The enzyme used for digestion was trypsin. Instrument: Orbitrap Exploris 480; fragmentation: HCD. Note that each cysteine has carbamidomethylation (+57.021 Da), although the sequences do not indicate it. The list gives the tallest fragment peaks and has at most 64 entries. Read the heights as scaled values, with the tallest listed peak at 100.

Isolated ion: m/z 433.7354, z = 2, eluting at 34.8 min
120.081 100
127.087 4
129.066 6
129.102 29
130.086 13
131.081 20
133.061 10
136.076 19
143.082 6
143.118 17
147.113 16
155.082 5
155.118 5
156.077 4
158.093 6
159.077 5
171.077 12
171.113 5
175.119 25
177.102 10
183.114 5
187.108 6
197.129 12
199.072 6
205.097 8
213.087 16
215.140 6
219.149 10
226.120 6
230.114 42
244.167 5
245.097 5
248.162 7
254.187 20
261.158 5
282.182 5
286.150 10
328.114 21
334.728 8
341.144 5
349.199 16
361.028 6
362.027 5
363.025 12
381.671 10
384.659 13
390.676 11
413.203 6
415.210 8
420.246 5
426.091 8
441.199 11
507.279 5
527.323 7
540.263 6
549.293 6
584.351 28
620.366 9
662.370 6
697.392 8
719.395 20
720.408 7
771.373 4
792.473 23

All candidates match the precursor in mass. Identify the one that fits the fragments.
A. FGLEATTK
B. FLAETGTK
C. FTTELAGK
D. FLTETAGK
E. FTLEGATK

(A)
Match counts for b and y ions: 7 for A, 4 for B, 2 for C, 3 for D and 3 for E.

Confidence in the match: 99%
Assigned peaks: 147.11 is y1, 248.16 is y2, 420.25 is y4, 549.29 is y5, 662.37 is y6, 719.40 is y7, 205.10 is b2, 129.10 is y1-H2O, 130.09 is y1-NH3, 177.10 is a2, 120.08 is imm(F)